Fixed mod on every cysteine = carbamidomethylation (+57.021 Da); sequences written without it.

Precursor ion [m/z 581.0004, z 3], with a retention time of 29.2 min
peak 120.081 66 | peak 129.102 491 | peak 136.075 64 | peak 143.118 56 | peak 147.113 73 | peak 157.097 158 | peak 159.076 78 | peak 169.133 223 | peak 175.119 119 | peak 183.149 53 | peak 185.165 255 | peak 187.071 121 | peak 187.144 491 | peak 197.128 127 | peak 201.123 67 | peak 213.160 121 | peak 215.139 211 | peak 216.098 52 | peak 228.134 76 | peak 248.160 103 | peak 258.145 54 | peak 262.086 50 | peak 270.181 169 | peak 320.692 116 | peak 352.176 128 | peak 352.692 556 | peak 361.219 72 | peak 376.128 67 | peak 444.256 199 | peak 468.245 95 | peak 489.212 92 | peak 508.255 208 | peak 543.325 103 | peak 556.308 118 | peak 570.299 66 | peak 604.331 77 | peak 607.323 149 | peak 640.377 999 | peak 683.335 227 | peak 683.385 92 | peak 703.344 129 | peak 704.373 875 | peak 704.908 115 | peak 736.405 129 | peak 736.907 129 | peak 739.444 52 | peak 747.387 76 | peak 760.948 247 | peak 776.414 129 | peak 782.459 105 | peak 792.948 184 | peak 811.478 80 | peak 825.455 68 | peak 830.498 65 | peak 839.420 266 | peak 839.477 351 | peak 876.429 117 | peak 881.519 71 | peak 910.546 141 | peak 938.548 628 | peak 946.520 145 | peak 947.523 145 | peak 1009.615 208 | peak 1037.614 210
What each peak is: 175.119 = y1; 361.219 = y3; 508.255 = y4; 607.323 = y5; 704.373 = y6; 352.692 = y6(2+); 736.405 = y13(2+); 792.948 = y14(2+); 157.097 = b2; 270.181 = b3; 839.477 = b8; 938.548 = b9; 1037.614 = b10; 444.256 = y4-CH4SO; 543.325 = y5-CH4SO; 640.377 = y6-CH4SO; 320.692 = y6-CH4SO(2+); 739.444 = y7-CH4SO; 760.948 = y14-CH4SO(2+); 129.102 = a2; 811.478 = a8; 910.546 = a9; 1009.615 = a10; 736.907 = y13(2+)+i
Peptide: GVINLRGEVVPVM[Oxidation]SVR
ID confidence: 99%
Monoisotopic mass: 1739.9716 Da; Error: +4.4 ppm; Intensity explained: 58%; Bonds covered: 9 of 15

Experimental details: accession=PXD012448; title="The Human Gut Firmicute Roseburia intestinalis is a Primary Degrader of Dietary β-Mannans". The sample under study is from Roseburia intestinalis L1-82. The sample was digested using trypsin. Fragment spectra were generated by HCD and measured on Q Exactive.